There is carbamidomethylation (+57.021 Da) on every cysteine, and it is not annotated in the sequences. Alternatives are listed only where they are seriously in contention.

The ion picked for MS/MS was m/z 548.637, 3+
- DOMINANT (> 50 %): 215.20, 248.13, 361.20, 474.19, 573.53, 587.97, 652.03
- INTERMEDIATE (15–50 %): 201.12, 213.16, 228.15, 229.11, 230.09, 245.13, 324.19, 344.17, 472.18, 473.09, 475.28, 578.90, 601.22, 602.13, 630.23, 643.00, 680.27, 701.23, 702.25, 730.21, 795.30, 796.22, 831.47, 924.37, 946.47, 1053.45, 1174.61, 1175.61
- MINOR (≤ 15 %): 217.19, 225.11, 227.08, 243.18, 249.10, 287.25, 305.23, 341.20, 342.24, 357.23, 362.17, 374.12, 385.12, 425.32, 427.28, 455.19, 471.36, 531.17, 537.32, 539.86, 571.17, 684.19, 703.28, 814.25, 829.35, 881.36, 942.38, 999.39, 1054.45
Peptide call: EIVKPMDEEVIITK, almost certain
Modifications: none
Chemical formula: C73H126N16O24S
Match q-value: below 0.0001
Taxon: Bacillus subtilis
Fragment matches:
* 573.53 = y5
* 248.13 = y2
* 474.19 = y4 or y8^2+
* 215.20 = a2
* 361.20 = y3
* 652.03 = y11^2+
* 587.97 = y10^2+
* 702.25 = y6
* 1174.61 = y10
* 344.17 = y3-NH3
* 472.18 = b8^2+
* 701.23 = y12^2+
* 1175.61 = y10 13C
* 680.27 = b6-H2O
* 946.47 = y8
* 831.47 = y7
* 324.19 = b3-H2O
* 342.24 = b3
* 243.18 = b2
* 362.17 = y3 13C
* 703.28 = y6 13C
* 942.38 = b8
* 287.25 = y5^2+
* 225.11 = b2-H2O

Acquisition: Organism(s): Bacillus subtilis subsp. subtilis NCIB 3610 = ATCC 6051 = DSM 10. Sample details: strain: NCIB 3610; material: pellicle biofilm cells; time: 28 h. Proteolytic enzyme: trypsin. Fragmentation | HCD. Fragment m/z values are accurate only to about 0.5.